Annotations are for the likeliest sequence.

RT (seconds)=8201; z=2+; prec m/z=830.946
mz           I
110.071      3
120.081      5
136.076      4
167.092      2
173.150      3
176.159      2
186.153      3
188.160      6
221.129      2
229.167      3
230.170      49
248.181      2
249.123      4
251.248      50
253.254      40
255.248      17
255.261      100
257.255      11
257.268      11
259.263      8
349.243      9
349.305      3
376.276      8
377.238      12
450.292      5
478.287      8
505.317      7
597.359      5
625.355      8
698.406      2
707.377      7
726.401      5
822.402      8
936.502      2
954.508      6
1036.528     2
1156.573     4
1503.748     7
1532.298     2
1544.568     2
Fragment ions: 376.28 -> y1 +K[TMT6plex], 505.32 -> y2 +E, 707.38 -> y4 +SD, 822.40 -> y5 +D, 1036.53 -> y7 +TI, 377.24 -> b1 +[TMT6plex]-F, 478.29 -> b2 +T, 625.36 -> b3 +F, 726.40 -> b4 +T, 954.51 -> b6 +ID, 1156.57 -> b8 +SD, 936.50 -> b6-H2O, 349.24 -> a1, 450.29 -> a2, 597.36 -> a3, 698.41 -> a4, 120.08 -> immonium F, 230.17 -> intact tag
Matches:
  [TMT6plex]-FTFTIDSDEK[TMT6plex] [very strong, 99%]
Molecular formula: C70[13C]8H119N13[15N]2O24
Calculated monoisotopic mass: 1659.8761 Da
Share of listed intensity explained: 35%
Observed mass: 1659.877 Da
Residues whose order the peaks leave open: S7-D8

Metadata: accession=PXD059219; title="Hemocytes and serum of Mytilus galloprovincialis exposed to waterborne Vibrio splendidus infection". The sample comes from Mytilus galloprovincialis. Mediterranean mussels were challenged with waterborne Vibrio splendidus for 24 hours and hemolymph proteomes were compared with unchallenged controls. Hemocytes and serum were analysed separately, each as a TMT 10-plex of 5 control and 5 infected pools, fractionated into 8 high-pH fractions. Recorded for this sample: run type: fraction series; material: hemocytes; tmt mix: 5 control and 5 Vibrio splendidus infected pools; fraction: high pH fraction 5. Protease used: trypsin. The instrument was LTQ Orbitrap Elite.